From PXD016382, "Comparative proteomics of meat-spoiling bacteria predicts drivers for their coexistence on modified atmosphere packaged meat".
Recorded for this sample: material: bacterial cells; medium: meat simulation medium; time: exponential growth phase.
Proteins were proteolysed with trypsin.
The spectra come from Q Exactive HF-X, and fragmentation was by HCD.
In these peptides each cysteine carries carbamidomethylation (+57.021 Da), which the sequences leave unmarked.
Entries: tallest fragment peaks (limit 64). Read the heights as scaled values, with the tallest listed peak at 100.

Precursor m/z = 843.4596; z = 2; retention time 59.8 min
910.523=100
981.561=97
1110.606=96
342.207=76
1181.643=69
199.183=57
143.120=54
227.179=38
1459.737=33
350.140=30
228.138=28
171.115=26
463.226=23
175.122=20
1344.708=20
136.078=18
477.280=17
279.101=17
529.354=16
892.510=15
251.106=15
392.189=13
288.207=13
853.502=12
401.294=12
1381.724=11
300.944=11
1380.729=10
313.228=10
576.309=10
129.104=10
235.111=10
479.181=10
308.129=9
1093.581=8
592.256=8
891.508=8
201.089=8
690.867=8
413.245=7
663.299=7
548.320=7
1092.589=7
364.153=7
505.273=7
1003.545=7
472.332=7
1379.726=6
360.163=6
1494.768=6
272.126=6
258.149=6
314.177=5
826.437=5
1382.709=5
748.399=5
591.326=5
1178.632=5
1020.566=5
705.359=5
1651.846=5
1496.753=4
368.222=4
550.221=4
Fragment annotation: Y immonium at 136.08, int. IG-CO at 143.12, int. IG at 171.12, y(1) at 175.12, a(2) at 199.18, int. AE at 201.09, b(2) at 227.18, int. NI at 228.14, int. YA at 235.11, int. DY-CO at 251.11, int. AEA at 272.13, int. DY at 279.10, y(2) at 288.21, b(3) at 342.21, int. DYA at 350.14, int. YAE at 364.15, int. LDY at 392.19, y(3) at 401.29, int. LDYA at 463.23, y(4) at 472.33, a(4) at 477.28, int. DYAE at 479.18, b(4) at 505.27, y(5) at 529.35, b(5) at 576.31, y(12)^2 at 591.33, b(6) at 705.36, y(8) at 853.50, y(9)-H2O at 892.51, y(9) at 910.52, y(10) at 981.56, y(11)-H2O at 1092.59, y(11)-NH3 at 1093.58, y(11) at 1110.61, y(12) at 1181.64, y(13) at 1344.71, y(14) at 1459.74, b(15)-NH3 at 1494.77
Peptide candidates: {"LLDYAEAGD[Dehydrated]NIGALLR": "fairly confident"}
PTMs: dehydration on D9; Elemental formula: C75H120N20O24; Calculated mass: 1684.8784 Da; Error: +15.5 ppm; Backbone bonds with an ion: 12 of 15; Neutral mass: 1684.905 Da